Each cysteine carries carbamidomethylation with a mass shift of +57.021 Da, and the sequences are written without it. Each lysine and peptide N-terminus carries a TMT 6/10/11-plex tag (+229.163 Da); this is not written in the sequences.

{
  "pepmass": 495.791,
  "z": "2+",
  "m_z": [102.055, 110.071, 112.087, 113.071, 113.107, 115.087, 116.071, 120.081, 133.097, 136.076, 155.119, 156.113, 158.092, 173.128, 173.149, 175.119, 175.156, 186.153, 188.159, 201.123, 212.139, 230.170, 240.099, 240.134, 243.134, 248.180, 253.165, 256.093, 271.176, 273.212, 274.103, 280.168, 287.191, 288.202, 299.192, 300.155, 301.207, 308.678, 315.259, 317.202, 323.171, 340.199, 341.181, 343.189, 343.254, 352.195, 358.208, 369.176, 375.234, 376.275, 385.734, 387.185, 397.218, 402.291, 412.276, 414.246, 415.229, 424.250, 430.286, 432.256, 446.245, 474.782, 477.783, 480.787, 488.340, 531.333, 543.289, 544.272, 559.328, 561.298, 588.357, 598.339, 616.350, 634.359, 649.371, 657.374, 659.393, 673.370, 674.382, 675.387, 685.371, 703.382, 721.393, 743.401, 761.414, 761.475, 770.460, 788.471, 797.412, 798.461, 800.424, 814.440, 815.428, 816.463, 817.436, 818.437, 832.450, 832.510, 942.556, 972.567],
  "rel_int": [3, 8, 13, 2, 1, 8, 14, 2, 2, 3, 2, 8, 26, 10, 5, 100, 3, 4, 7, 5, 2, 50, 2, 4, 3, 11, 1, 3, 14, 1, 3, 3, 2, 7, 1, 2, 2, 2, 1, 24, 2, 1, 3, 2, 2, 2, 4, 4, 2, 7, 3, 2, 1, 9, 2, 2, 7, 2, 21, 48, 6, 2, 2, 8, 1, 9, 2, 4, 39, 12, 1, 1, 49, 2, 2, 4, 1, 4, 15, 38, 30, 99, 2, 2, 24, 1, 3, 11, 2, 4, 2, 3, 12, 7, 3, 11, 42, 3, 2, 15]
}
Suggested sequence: SIEGSIR, confident
Formula: C39[13C]4H76N11[15N]O14
Theoretical neutral mass: 989.5708 Da
Matched intensity: 70%
Backbone bonds with an ion: 6 of 6
Precursor neutral mass: 989.567 Da
Order not fixed by the main ion series: none
Peak annotations:
- 102.055: immonium E
- 112.087: immonium R-17
- 158.092: y1-17
- 173.128: internal SI-28
- 175.119: y1
- 201.123: internal SI
- 230.170: tag ion
- 243.134: internal IE
- 256.093: internal EGS-18
- 271.176: y2-17
- 274.103: internal EGS
- 288.202: y2
- 300.155: internal IEG
- 317.202: b1
- 358.208: y3-17
- 375.234: y3
- 387.185: internal IEGS
- 402.291: a2
- 412.276: b2-18
- 414.246: y4-18
- 415.229: y4-17
- 430.286: b2
- 432.256: y4
- 531.333: a3
- 543.289: y5-18
- 544.272: y5-17
- 559.328: b3
- 561.298: y5
- 588.357: a4
- 598.339: b4-18
- 616.350: b4
- 674.382: y6
- 675.387: a5
- 685.371: b5-18
- 703.382: b5
- 788.471: a6
- 798.461: b6-18
- 816.463: b6

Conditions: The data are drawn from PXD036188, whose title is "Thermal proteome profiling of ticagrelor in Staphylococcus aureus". Derived from Staphylococcus aureus. Sample details: tmt mix: ticagrelor doses and temperatures (2D thermal proteome profiling). Protease used: trypsin. The spectra were recorded on Q Exactive.